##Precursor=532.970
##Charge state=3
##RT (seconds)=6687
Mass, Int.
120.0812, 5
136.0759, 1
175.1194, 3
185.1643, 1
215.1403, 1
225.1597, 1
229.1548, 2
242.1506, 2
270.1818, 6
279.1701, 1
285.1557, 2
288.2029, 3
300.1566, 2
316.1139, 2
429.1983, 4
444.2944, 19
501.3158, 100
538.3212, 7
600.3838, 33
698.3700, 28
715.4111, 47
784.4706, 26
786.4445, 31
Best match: VGILGEELADVGGVLR
Probability correct: 0.99
Elemental formula: C70H121N19O23 | Theoretical neutral mass: 1595.8883 Da | Intensity explained: 85% | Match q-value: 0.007 | Organism: Homo sapiens | Precursor neutral mass: 1595.888 Da | Stretches of unproven order: V1-I3, L4-E7, G13-V14
Ions assigned: y1 = 175.1194, b3 = 270.1818, y2 = 288.2029, internal LGE = 300.1566, internal GEE = 316.1139, internal LGEE = 429.1983, y4 = 444.2944, y5 = 501.3158, y6 = 600.3838, b7 = 698.3700, y7 = 715.4111, y8 = 786.4445

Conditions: The origin of the sample is Homo sapiens. Proteolytic enzyme: trypsin. The mass spectrometer used for acquisition was Q Exactive.